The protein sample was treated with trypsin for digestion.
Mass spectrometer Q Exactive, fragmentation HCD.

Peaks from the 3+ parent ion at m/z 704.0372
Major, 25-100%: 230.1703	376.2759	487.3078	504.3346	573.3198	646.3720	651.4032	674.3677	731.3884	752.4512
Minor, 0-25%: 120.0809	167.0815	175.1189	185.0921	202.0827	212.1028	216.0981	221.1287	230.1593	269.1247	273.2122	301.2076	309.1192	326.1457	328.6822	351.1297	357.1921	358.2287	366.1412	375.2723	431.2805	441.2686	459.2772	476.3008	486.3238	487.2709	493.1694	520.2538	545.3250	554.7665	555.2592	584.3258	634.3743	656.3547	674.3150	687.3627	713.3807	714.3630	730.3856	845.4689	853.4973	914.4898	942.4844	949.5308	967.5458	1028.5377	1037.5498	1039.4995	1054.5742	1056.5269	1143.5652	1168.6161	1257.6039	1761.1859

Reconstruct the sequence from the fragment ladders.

A precursor at m/z 704.0372 with charge 3+ means a neutral mass of 2109.090 Da.

Stepping through the y ions from the C-terminus, beginning from water plus a proton (19.018):
y1 376.2759: +357.2581 = K(+229.16)
y2 504.3346: +128.0587 = Q
y3 651.4032: +147.0686 = F
y4 752.4512: +101.0480 = T
y5 853.4973: +101.0461 = T
y6 967.5458: +114.0485 = N
y7 1054.5742: +87.0284 = S
y8 1168.6161: +114.0419 = N
Beyond the last y ion, up to the whole peptide (MH+): 941.48 = residues left unassigned

b ions: N-terminus first, starting mass one proton (1.007):
b1 301.2076: +300.2003 = A with the terminal +229.16
b2 358.2287: +57.0211 = G
b3 459.2772: +101.0485 = T
b4 573.3198: +114.0426 = N
b5 674.3677: +101.0479 = T
b6 731.3884: +57.0207 = G
b8 942.4844: +211.0960 = a gap that could be N + P
b9 1056.5269: +114.0425 = N
b10 1143.5652: +87.0383 = S
b11 1257.6039: +114.0387 = N

Result: (tmt)-AGTNTG[211.0960 Da]NSNTTFQK(tmt), incomplete where a mass is shown.

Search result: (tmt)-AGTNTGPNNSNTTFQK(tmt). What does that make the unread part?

The gap of 211.0960 is PN, calculated 211.096.
The peptide's calculated mass is 2109.086 Da.

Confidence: 0.99
Matched peaks: 731.3884 = b6+ | 376.2759 = y1+ | 504.3346 = y2+ | 651.4032 = y3+ | 230.1703 = intact tag | 573.3198 = b4+ | 752.4512 = y4+ | 674.3677 = b5+ | 487.3078 = y2-NH3+ | 646.3720 = a5+ | 853.4973 = y5+ | 459.2772 = b3+ | 942.4844 = b8+ | 967.5458 = y6+ | 212.1028 = int PN | 545.3250 = a4+ | 713.3807 = b6-H2O+ | 120.0809 = immonium F | 358.2287 = b2+ | 1056.5269 = b9+ | 301.2076 = b1+ | 326.1457 = int PNN | 216.0981 = int TN | 1143.5652 = b10+ | 486.3238 = y2-H2O+ | 656.3547 = b5-H2O+ | 273.2122 = a1+ | 202.0827 = int NS | 714.3630 = b6-NH3+ | 269.1247 = int GPN | 1054.5742 = y7+ | 914.4898 = a8+ | 1037.5498 = y7-NH3+ | 1257.6039 = b11+ | 949.5308 = y6-H2O+ | 634.3743 = y3-NH3+ | 431.2805 = a3+ | 441.2686 = b3-H2O+ | 1028.5377 = a9+ | 1039.4995 = b9-NH3+ | 1168.6161 = y8+